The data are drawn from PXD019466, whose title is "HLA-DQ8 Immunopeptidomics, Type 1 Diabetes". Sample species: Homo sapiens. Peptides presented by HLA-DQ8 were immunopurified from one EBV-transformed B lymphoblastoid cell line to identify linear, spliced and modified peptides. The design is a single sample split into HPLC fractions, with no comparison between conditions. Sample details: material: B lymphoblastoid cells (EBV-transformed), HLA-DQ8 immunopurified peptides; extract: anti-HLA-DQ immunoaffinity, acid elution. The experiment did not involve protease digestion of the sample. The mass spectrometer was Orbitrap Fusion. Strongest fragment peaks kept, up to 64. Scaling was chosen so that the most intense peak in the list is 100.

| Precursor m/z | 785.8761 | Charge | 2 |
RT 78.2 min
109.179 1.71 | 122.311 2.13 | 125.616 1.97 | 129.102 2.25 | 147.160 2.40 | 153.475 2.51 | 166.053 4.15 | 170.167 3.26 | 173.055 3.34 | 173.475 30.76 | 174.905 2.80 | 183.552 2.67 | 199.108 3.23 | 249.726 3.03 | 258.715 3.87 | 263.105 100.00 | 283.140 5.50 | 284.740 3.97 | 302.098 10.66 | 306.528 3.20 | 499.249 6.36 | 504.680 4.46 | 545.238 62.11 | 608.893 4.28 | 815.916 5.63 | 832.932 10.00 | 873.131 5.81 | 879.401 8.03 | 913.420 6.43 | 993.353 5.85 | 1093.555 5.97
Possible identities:
  GDEIGLDAAALPGQPM[Oxidation], probability 0.90
Modified residues: oxidation on M16
Chemical formula: C66H107N17O25S
Error: +2.0 ppm
Matched intensity: 61%
Order not fixed by the main ion series: G1-D2, I4-A10, P12-Q14
Identified fragments:
y1: 166.053
b2: 173.055
y2-CH4SO: 199.108
y2: 263.105
internal PGQ: 283.140
b3: 302.098
y5: 545.238
b10: 913.420